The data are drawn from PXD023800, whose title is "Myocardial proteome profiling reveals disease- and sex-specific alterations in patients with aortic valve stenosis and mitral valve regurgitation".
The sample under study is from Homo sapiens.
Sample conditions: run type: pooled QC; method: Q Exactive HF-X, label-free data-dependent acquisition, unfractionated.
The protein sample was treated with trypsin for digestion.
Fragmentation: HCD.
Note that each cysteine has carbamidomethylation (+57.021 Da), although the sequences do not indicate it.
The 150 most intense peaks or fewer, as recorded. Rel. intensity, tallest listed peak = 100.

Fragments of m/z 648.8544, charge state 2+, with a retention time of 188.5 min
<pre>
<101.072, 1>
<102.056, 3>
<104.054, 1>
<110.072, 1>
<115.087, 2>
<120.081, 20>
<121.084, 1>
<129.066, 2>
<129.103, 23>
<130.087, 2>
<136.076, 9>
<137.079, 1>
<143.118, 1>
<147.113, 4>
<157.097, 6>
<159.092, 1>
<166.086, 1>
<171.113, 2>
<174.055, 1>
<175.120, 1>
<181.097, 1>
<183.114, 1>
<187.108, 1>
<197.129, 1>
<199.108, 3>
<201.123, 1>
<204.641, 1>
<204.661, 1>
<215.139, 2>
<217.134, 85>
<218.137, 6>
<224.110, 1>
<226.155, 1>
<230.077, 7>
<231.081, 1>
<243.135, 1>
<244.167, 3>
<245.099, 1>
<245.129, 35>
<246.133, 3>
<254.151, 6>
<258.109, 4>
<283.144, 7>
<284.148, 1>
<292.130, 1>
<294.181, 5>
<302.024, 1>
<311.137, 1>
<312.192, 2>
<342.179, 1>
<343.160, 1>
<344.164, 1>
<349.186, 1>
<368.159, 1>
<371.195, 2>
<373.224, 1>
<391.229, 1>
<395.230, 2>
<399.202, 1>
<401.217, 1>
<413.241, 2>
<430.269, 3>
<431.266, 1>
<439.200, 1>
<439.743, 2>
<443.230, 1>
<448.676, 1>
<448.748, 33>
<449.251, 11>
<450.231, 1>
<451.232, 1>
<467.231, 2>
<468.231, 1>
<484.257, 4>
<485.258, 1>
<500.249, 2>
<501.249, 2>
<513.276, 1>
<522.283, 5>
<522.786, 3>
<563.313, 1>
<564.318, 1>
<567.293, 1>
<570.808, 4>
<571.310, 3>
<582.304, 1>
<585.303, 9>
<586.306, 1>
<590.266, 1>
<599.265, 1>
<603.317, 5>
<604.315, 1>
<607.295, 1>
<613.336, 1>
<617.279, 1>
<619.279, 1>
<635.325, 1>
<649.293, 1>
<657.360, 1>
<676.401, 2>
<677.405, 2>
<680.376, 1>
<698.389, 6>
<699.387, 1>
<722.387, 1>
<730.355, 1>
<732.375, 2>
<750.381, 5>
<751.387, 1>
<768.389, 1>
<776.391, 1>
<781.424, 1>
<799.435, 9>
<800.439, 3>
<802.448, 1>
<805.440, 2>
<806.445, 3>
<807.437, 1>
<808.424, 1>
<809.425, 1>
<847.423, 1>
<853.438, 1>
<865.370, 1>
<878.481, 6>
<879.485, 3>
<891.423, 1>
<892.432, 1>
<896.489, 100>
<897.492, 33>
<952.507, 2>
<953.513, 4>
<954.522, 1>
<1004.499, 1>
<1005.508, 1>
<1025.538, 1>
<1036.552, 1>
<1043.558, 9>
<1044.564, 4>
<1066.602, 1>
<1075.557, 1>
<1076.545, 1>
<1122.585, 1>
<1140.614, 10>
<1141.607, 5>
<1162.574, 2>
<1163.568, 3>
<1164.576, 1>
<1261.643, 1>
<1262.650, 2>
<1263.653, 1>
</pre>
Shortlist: {"GVPFPTLTW[Trp->Kynurenin]FK": 0.90}
Mods: oxidation to kynurenine on W9; Elemental formula: C65H93N13O15; Calculated mass: 1295.6914 Da; Cleavages seen: 9 of 10; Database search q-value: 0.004; Protein: Titin (TTN, Q8WZ42); Protein positions: 17069-17079; Protein's organism: Homo sapiens; Measured neutral mass: 1295.694 Da; Residues the ladder does not order: G1-V2
Fragment matches: 120.081: imm(F), 121.084: imm(F) isotope, 129.103: a2, 130.087: y1-NH3, 147.113: y1, 157.097: b2, 159.092: imm(W), 171.113: int. PT-CO, 181.097: int. PT-H2O, 197.129: int. VP, 199.108: int. PT, 215.139: int. TL, 217.134: int. PF-CO, 218.137: int. PF-CO isotope, 226.155: a3, 245.129: int. PF, 246.133: int. PF isotope, 254.151: b3, 292.130: int. TW[Trp->Kynurenin], 294.181: y2, 312.192: int. PTL, 342.179: int. PFP, 373.224: a4, 401.217: b4, 413.241: int. PTLT, 439.200: int. TW[Trp->Kynurenin]F, 439.743: y7-H2O++, 443.230: int. PFPT, 448.748: y7++, 449.251: y7++ isotope, 467.231: y3-NH3, 484.257: y3, 485.258: y3 isotope, 513.276: y8-H2O++, 522.283: y8++, 522.786: y8++ isotope, 567.293: y4-H2O, 570.808: y9++, 571.310: y9++ isotope, 585.303: y4, 586.306: y4 isotope, 603.317: int. PTLTW[Trp->Kynurenin], 604.315: int. PTLTW[Trp->Kynurenin] isotope, 657.360: int. PFPTLT, 680.376: y5-H2O, 698.389: y5, 699.387: y5 isotope, 750.381: int. PTLTW[Trp->Kynurenin]F, 751.387: int. PTLTW[Trp->Kynurenin]F isotope, 781.424: y6-H2O, 799.435: y6, 800.439: y6 isotope, 878.481: y7-H2O, 879.485: y7-H2O isotope, 896.489: y7, 897.492: y7 isotope, 1025.538: y8-H2O, 1043.558: y8, 1044.564: y8 isotope, 1140.614: y9